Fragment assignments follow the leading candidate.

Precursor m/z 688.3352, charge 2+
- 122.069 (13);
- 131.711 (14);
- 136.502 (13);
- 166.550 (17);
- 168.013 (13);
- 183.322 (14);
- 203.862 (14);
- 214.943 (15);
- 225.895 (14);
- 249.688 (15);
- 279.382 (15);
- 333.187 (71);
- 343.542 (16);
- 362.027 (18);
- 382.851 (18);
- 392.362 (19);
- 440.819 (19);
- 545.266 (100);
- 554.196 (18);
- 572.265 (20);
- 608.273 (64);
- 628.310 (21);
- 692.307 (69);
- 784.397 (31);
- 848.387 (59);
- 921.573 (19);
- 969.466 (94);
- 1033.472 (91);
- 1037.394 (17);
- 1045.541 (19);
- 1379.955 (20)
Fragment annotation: 333.19 y(3) +GTR, 545.27 y(5) +PD, 692.31 y(6) +M[Oxidation], 848.39 y(8) +GV, 1033.47 y(10) +GQ, 784.40 y(8)-CH4SO, 969.47 y(10)-CH4SO, 572.27 y(11)-H2O(2+)
ID: ITQGQGVM[Oxidation]PDGTR
Posterior probability: 90%
Monoisotopic mass: 1374.6562 Da | Precursor error: -0.2 ppm | Intensity explained: 56% | Backbone bonds with an ion: 5 of 12 | Source protein: S-(hydroxymethyl)glutathione dehydrogenase (LOC113497863, A0A7E5VYK9) | Position in protein: 118-130 | Order not fixed by the main ion series: I1-Q3, G4-Q5, G6-V7, P9-D10, G11-R13

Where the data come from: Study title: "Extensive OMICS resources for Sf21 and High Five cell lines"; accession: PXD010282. Species in the dataset: Spodoptera frugiperda and Trichoplusia ni. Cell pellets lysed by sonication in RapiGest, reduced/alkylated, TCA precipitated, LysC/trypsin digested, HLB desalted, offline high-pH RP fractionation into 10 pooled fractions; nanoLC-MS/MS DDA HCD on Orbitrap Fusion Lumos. The sample: strain: High Five; material: cells; extract: tryptic peptides, high pH reversed-phase prefractionated; method: MaxQuant Andromeda peak list, HCD FTMS. Digestion protease: trypsin. These are deconvoluted peaks, so an ion of higher charge, the precursor included, can appear at its 1+ m/z.